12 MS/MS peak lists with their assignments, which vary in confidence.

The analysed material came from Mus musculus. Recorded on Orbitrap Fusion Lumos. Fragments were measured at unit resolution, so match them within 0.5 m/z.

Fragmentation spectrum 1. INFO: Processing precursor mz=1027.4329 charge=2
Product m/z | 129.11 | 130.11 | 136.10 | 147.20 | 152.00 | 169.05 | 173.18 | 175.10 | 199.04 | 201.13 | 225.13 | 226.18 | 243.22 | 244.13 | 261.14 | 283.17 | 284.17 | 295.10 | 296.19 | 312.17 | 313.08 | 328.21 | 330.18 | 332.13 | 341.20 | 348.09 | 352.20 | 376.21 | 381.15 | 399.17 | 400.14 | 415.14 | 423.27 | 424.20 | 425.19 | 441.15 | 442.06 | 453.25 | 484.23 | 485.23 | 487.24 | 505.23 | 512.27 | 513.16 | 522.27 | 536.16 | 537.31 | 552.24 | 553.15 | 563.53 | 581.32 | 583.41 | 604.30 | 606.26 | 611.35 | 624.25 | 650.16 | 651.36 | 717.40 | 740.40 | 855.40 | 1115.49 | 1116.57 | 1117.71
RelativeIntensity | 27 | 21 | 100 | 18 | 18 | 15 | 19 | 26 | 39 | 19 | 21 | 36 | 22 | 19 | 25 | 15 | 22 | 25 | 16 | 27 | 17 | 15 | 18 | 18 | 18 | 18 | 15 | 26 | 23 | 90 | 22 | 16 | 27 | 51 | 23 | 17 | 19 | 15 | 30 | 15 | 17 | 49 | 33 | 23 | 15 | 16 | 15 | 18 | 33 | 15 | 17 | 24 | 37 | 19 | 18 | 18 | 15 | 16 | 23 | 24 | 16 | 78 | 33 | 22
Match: QNSEEAS(+79.97)LPGEDIVEDNK (fairly confident); alternatively QNS(+79.97)EEASLPGEDIVEDNK (doubtful)
The peaks do not settle the modification site.
Modified residues: phosphorylation on S7; Molecular formula: C80H129N22O39P; Mass error: -0.6 ppm; Bonds covered: 8 of 17
Ions assigned under the best match: 129.11 = y1-H2O, 147.20 = y1, 225.13 = b2-H2O, 226.18 = b2-NH3, 243.22 = b2 or y2-H2O, 261.14 = y2, 312.17 = b3-H2O, 330.18 = b3, 376.21 = y3, 441.15 = b4-H2O, 487.24 = y4-H2O, 505.23 = y4, 604.30 = y5, 717.40 = y6, 1115.49 = y10, 1116.57 = y10 iso1

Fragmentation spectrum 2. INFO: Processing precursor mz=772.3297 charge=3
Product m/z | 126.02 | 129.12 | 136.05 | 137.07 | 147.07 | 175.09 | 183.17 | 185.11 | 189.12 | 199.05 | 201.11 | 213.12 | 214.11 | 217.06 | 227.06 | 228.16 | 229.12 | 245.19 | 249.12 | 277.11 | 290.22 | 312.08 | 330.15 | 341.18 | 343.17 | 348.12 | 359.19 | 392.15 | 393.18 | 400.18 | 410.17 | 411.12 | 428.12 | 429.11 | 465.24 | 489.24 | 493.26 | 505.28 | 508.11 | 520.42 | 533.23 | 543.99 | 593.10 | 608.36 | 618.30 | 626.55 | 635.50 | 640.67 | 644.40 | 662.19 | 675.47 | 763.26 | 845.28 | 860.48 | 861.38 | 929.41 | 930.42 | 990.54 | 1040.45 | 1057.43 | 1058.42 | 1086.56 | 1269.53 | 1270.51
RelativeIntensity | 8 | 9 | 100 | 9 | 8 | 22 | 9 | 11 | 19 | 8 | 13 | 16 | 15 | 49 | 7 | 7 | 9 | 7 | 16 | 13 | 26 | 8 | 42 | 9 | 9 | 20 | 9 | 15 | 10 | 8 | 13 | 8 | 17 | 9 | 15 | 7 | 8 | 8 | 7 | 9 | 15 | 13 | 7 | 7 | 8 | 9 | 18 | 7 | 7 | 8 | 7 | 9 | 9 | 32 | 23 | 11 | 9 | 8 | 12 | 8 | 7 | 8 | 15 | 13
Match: SELYLDLNPDQS(+79.97)PTEQDDR (confident)
Modified residues: phosphorylation on S12; Molecular formula: C93H144N25O42P; Mass error: +1.5 ppm; Bonds covered: 9 of 18
Ions assigned: 136.05 = Imm-Y, 175.09 = y1, 189.12 = a2, 199.05 = b2-H2O, 217.06 = b2, 290.22 = y2, 312.08 = b3-H2O, 330.15 = b3, 465.24 = a4 or y8-H3PO4²⁺, 493.26 = b4, 533.23 = y4, 635.50 = y11-H3PO4²⁺ or y10²⁺, 644.40 = y5-H2O, 662.19 = y5, 675.47 = y11-H2O²⁺, 763.26 = y6, 860.48 = y7, 929.41 = y8-H3PO4, 1057.43 = y9-H3PO4, 1269.53 = y11-H3PO4

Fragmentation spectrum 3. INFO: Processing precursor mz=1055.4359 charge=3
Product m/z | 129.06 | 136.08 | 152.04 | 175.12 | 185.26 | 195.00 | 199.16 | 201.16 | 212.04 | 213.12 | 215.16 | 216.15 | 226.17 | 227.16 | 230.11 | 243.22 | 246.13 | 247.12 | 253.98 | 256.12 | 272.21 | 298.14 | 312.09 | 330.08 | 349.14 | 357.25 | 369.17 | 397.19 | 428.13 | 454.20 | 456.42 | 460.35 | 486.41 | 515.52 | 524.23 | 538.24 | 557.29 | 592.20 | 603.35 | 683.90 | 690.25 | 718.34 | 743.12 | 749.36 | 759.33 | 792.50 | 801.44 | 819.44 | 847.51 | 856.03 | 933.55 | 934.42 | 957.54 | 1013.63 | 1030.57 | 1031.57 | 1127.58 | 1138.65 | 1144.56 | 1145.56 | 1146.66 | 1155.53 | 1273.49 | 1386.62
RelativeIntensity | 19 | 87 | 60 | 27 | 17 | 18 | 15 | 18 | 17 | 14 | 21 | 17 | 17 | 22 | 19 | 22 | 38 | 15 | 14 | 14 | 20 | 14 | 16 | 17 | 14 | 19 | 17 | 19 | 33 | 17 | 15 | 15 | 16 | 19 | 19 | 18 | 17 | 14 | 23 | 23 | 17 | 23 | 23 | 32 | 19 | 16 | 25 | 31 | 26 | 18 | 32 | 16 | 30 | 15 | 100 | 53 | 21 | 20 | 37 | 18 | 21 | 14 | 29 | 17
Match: unidentified

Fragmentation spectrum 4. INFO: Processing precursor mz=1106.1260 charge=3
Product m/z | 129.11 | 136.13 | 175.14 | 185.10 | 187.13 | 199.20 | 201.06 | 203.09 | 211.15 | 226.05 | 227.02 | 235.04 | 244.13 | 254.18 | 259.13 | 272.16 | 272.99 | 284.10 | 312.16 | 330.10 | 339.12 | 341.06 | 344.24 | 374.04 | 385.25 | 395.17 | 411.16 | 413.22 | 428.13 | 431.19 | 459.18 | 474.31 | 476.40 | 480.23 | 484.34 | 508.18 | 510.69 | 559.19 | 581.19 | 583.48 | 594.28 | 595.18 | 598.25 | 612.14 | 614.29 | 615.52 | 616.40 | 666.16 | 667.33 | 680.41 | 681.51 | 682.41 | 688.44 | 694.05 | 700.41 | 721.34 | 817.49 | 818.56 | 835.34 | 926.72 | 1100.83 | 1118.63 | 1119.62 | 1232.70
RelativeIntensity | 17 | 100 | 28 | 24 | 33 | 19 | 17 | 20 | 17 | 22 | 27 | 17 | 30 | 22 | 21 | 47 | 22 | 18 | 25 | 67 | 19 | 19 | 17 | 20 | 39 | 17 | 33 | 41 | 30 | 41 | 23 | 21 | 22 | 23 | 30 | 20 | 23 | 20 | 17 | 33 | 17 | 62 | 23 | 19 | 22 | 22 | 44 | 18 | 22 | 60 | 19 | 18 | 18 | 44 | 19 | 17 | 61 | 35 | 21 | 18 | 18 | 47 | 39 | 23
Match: not identified

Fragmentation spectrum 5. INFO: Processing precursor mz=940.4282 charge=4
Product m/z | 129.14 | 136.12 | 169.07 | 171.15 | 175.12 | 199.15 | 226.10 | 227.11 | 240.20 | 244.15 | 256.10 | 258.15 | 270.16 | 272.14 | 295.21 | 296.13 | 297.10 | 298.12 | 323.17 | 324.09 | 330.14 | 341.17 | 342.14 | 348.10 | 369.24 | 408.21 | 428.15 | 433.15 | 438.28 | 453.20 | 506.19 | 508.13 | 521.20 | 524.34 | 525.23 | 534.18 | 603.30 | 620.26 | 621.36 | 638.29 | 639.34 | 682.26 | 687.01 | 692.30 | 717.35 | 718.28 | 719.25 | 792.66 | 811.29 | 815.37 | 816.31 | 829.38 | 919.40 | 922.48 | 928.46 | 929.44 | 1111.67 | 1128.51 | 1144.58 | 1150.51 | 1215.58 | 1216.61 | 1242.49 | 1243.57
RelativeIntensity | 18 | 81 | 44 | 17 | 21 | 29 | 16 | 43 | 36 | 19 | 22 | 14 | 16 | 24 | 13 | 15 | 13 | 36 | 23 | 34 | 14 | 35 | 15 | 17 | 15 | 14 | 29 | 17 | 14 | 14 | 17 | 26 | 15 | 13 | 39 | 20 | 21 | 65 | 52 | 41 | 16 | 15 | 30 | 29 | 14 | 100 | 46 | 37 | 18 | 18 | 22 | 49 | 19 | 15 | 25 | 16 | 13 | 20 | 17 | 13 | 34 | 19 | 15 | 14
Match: no reliable match

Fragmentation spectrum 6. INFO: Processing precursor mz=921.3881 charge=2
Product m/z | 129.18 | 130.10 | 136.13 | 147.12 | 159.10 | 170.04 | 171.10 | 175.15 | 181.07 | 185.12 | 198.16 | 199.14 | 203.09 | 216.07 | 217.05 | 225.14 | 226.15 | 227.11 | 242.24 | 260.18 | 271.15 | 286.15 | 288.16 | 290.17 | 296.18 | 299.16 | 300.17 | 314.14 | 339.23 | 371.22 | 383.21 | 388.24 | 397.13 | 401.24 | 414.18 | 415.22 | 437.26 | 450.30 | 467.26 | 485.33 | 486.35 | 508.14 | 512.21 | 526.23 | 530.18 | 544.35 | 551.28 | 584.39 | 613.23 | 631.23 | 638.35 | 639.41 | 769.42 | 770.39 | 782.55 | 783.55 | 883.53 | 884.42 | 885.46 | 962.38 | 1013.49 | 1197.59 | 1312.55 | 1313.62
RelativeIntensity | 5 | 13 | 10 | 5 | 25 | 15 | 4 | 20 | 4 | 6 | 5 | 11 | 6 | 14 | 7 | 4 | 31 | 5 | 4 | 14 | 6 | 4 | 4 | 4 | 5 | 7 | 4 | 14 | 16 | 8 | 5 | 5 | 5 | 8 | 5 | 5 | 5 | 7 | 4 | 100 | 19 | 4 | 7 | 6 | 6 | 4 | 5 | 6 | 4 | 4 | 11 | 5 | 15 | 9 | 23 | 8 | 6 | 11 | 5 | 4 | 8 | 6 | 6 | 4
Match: DSESES(+79.97)DETPTVPQLK (leaning); alternatively DSESESDET(+79.97)PTVPQLK (doubtful); alternatively DSES(+79.97)ESDETPTVPQLK (doubtful)
The peaks do not settle the modification site.
Ions assigned under the best match: 129.18 = y1-H2O, 130.10 = y1-NH3, 147.12 = y1, 175.15 = a2, 185.12 = b2-H2O, 203.09 = b2, 242.24 = y2-H2O, 260.18 = y2, 314.14 = b3-H2O, 371.22 = y3-NH3, 388.24 = y3, 401.24 = b4-H2O, 467.26 = y4-H2O, 485.33 = y4, 486.35 = y4 iso1, 530.18 = b5-H2O, 584.39 = y5, 782.55 = y7, 783.55 = y7 iso1, 883.53 = y8, 962.38 = b9-H3PO4

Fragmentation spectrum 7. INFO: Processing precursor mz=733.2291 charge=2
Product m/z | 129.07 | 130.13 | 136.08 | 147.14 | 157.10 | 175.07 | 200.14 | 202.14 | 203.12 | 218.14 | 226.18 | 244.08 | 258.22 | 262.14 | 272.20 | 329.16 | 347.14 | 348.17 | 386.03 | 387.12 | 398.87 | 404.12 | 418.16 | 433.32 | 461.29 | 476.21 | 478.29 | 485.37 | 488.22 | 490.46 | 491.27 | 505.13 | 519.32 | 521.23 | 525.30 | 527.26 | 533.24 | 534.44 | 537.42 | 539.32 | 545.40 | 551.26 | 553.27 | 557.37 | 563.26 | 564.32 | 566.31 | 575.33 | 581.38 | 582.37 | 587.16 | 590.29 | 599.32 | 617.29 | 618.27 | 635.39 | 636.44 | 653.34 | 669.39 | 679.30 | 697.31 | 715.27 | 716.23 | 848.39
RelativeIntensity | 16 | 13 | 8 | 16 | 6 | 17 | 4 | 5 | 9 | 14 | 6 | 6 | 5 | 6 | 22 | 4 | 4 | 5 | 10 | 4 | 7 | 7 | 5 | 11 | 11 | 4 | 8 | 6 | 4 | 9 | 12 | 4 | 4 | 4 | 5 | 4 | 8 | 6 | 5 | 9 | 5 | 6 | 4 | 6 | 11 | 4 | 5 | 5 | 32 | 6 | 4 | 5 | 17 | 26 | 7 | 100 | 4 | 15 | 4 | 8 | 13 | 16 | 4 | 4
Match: SDS(+79.97)DSS(+79.97)HNEEAK (tentative); alternatively SDS(+79.97)DS(+79.97)SHNEEAK (doubtful); alternatively S(+79.97)DSDSS(+79.97)HNEEAK (doubtful); alternatively SDSDS(+79.97)S(+79.97)HNEEAK (doubtful)
The peaks do not settle the modification site.
Ions assigned under the best match: 129.07 = y1-H2O, 147.14 = y1, 175.07 = a2, 200.14 = y2-H2O, 203.12 = b2, 218.14 = y2, 272.20 = b3-H3PO4, 329.16 = y3-H2O, 347.14 = y3, 476.21 = y4, 491.27 = y8²⁺, 590.29 = y5

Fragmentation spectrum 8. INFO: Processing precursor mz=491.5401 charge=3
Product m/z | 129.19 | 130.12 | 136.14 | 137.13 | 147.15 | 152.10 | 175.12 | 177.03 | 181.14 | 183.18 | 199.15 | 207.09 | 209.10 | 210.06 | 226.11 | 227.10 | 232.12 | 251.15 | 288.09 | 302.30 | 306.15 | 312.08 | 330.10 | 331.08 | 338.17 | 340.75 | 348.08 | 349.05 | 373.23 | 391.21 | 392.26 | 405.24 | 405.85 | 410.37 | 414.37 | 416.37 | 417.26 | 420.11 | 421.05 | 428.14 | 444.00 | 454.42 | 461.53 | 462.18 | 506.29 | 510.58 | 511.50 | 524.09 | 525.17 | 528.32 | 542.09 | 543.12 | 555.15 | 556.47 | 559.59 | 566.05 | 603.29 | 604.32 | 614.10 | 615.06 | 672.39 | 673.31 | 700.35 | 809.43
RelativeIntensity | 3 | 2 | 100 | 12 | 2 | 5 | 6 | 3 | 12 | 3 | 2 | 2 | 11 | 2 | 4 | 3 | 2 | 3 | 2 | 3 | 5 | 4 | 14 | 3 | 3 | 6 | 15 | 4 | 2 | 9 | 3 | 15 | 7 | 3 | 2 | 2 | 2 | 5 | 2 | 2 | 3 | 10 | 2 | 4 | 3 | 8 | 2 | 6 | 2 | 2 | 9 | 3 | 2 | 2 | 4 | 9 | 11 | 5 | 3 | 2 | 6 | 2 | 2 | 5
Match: EPEPLHS(+79.97)PDSER (confident)
Modified residues: phosphorylation on S7; Molecular formula: C58H90N17O26P; Mass error: +0.3 ppm; Bonds covered: 5 of 11
Ions assigned: 175.12 = y1, 199.15 = a2, 209.10 = b2-H2O, 338.17 = b3-H2O, 391.21 = y3, 392.26 = y3 iso1, 405.24 = y7-H3PO4²⁺, 454.42 = y7²⁺, 506.29 = y4, 510.58 = y8²⁺ or y9-H3PO4²⁺, 542.09 = b9²⁺, 566.05 = b5, 603.29 = y5, 604.32 = y5 iso1, 809.43 = y7-H3PO4

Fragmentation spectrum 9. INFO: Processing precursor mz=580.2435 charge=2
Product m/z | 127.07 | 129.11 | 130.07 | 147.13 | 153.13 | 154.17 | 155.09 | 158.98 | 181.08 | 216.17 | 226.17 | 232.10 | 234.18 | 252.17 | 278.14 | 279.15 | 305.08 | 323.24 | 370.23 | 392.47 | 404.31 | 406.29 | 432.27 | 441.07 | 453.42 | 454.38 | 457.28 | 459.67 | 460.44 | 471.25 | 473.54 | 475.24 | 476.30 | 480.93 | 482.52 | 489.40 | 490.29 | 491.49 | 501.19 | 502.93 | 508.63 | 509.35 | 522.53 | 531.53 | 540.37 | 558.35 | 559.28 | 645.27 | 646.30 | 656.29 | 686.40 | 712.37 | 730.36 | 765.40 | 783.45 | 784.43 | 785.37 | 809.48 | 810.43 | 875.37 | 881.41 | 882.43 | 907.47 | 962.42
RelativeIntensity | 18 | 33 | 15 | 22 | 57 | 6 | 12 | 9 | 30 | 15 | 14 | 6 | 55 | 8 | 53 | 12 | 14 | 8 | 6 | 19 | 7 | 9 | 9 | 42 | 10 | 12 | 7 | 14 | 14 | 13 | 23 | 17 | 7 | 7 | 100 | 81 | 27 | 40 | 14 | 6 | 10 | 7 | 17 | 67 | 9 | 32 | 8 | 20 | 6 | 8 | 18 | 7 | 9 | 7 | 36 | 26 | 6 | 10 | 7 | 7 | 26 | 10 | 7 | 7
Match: T(+79.97)PPKS(+79.97)PSASK (fairly confident)
Modified residues: phosphorylation on T1 and phosphorylation on S5; Molecular formula: C43H76N12O21P2; Mass error: +0.1 ppm; Bonds covered: 6 of 9
Ions assigned: 129.11 = y1-H2O, 147.13 = y1, 181.08 = b2-H3PO4, 216.17 = y2-H2O, 234.18 = y2, 278.14 = b3-H3PO4, 279.15 = b2, 406.29 = b4-H3PO4, 441.07 = y9-H3PO4²⁺ or y8²⁺, 480.93 = y9-H2O²⁺, 489.40 = y5, 490.29 = y5 iso1, 531.53 = precursor-H3PO4²⁺, 558.35 = y6-H3PO4, 559.28 = y6-H3PO4 iso1, 656.29 = y6, 686.40 = y7-H3PO4, 783.45 = y8-H3PO4, 784.43 = y7, 785.37 = y7 iso1, 881.41 = y8, 882.43 = y8 iso1

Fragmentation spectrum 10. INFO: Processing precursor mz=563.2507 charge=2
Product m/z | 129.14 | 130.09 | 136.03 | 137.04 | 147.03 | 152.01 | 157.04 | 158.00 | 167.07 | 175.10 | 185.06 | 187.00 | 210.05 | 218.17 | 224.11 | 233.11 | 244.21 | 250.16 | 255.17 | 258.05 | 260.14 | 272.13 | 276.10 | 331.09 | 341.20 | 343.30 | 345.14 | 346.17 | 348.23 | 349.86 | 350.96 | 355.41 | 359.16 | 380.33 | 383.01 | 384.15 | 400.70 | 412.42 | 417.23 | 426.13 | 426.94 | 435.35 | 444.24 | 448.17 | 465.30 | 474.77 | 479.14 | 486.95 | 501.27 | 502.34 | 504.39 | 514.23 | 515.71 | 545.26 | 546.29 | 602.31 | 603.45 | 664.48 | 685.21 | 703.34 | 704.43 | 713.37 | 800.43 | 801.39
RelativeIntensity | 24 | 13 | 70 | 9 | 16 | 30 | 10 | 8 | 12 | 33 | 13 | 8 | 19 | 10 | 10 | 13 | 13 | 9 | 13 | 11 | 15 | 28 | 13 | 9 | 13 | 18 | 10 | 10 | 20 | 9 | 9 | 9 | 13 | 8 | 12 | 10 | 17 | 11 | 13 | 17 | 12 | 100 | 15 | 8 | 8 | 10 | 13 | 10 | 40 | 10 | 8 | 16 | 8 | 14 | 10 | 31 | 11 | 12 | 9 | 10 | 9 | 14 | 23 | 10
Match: ASS(+79.97)PTTGTAPR (fairly confident); alternatively AS(+79.97)SPTTGTAPR (doubtful)
The peaks do not settle the modification site.
Modified residues: phosphorylation on S3; Molecular formula: C42H73N14O20P; Mass error: +0.5 ppm; Bonds covered: 8 of 10
Ions assigned under the best match: 175.10 = y1, 255.17 = y2-NH3, 272.13 = y2, 343.30 = y3, 400.70 = y8²⁺, 435.35 = y9-H3PO4²⁺, 444.24 = y4, 501.27 = y5, 502.34 = y5 iso1, 514.23 = precursor-H3PO4²⁺, 602.31 = y6, 603.45 = y6 iso1, 685.21 = b8-H3PO4, 703.34 = y7, 800.43 = y8, 801.39 = y8 iso1

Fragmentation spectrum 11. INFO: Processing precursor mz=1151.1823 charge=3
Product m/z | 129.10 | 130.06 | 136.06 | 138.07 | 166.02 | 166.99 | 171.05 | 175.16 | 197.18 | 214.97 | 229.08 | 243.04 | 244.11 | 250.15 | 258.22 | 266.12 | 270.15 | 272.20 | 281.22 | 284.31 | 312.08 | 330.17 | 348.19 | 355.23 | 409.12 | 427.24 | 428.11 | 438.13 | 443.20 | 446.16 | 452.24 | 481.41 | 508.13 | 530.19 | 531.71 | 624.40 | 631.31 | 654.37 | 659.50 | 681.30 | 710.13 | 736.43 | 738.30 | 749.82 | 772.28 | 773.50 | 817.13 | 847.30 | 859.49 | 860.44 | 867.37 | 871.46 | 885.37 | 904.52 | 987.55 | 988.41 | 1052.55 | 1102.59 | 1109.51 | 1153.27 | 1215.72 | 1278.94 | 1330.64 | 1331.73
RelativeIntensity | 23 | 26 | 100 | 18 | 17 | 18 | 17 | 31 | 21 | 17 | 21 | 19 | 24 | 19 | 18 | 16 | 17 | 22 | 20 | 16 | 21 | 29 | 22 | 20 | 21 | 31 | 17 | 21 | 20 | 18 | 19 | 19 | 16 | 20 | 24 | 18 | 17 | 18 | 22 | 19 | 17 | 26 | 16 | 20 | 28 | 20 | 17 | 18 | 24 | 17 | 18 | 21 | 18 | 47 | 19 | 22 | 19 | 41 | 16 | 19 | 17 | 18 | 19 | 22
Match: no reliable match

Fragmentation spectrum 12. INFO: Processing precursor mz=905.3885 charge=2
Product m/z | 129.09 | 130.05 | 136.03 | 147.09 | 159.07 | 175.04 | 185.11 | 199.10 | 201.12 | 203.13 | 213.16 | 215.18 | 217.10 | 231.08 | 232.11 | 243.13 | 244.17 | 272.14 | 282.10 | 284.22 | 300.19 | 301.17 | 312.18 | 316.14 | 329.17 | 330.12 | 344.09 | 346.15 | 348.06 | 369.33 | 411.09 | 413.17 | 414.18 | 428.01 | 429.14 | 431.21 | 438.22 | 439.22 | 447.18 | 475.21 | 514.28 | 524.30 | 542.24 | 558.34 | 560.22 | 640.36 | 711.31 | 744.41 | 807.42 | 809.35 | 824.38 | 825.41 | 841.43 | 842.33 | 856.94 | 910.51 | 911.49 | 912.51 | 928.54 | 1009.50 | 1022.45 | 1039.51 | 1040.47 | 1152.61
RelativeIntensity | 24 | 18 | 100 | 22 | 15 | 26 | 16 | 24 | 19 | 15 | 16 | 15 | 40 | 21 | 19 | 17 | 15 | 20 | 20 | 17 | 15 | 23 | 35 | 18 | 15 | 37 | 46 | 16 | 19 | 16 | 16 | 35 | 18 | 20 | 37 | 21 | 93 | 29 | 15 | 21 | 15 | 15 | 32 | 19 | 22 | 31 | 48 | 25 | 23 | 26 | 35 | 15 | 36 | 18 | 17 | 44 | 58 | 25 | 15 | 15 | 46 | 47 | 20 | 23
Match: DDISEIQSLASDHS(+79.97)GR (fairly confident)
Modified residues: phosphorylation on S14; Molecular formula: C69H113N22O33P; Mass error: +2.6 ppm; Bonds covered: 7 of 15
Ions assigned: 175.04 = y1, 203.13 = a2, 231.08 = b2, 301.17 = y3-H3PO4, 316.14 = a3, 344.09 = b3, 413.17 = b4-H2O, 431.21 = b4, 438.22 = y4-H3PO4, 439.22 = y4-H3PO4 iso1, 542.24 = b5-H2O, 560.22 = b5, 640.36 = y6-H3PO4, 711.31 = y7-H3PO4, 809.35 = y7, 824.38 = y8-H3PO4, 825.41 = y8-H3PO4 iso1, 911.49 = y9-H3PO4, 912.51 = y9-H3PO4 iso1, 1009.50 = y9, 1039.51 = y10-H3PO4, 1040.47 = y10-H3PO4 iso1, 1152.61 = y11-H3PO4